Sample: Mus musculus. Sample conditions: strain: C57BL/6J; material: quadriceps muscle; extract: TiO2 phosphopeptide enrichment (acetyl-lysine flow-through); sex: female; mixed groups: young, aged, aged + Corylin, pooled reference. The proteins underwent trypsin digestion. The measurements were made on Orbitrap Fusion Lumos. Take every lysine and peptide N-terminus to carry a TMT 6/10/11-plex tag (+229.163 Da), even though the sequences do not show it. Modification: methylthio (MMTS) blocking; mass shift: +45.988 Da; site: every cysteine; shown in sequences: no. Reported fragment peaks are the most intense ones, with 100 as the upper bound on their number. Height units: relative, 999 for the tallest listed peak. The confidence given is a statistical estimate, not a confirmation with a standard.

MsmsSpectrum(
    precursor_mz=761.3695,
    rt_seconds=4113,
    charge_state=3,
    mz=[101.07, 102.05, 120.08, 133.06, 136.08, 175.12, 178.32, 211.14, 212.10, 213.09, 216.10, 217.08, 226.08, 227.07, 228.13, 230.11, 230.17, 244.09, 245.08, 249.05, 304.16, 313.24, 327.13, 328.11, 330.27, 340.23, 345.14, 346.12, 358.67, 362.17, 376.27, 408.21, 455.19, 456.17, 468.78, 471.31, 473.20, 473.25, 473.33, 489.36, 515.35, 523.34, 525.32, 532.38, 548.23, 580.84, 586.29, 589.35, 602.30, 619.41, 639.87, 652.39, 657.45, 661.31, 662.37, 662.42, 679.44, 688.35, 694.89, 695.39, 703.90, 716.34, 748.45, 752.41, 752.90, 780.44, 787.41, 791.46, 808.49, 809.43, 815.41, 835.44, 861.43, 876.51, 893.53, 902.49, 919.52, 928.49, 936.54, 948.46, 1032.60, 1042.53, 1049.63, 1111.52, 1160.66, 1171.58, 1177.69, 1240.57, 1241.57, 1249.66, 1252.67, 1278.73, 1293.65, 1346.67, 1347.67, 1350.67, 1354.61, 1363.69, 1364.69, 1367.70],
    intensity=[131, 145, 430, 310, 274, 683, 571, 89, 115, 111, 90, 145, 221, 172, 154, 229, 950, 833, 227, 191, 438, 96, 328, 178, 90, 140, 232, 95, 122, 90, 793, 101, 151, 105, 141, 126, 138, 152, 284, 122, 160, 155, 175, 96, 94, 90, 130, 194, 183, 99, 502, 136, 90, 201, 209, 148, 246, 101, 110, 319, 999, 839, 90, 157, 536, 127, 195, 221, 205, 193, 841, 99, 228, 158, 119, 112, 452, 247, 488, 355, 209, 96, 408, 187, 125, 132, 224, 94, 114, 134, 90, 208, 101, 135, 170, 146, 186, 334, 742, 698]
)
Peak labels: {"imm. E": 102.05, "imm. Y": 136.08, "y(1)": 175.12, "whole tag": 230.17, "y(2)": 304.16, "b(2)": 473.25, "y(4)": 548.23, "b(3)": 602.30, "y(5)": 661.31, "a(4)": 688.35, "b(4)": 716.34, "a(5)": 787.41, "b(5)": 815.41, "y(7)": 861.43, "b(6)": 928.49, "y(8)": 948.46, "b(7)": 1042.53, "y(9)": 1111.52, "b(8)": 1171.58, "y(10)": 1240.57, "y(10) 13C": 1241.57, "y(11)": 1354.61}
Ranking: {"ENENVINEYSSILEDQ[Deamidated]R": "99%"}
Theoretical neutral mass: 2281.0913 Da
Explained intensity: 27%
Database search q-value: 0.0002
From protein: Fibrinogen beta chain (Fgb, Q8K0E8)
Position in protein: 154-170
Taxon: Mus musculus
Neutral mass: 2281.087 Da
Stretches of unproven order: E1-N2, S11-I12, E14-D15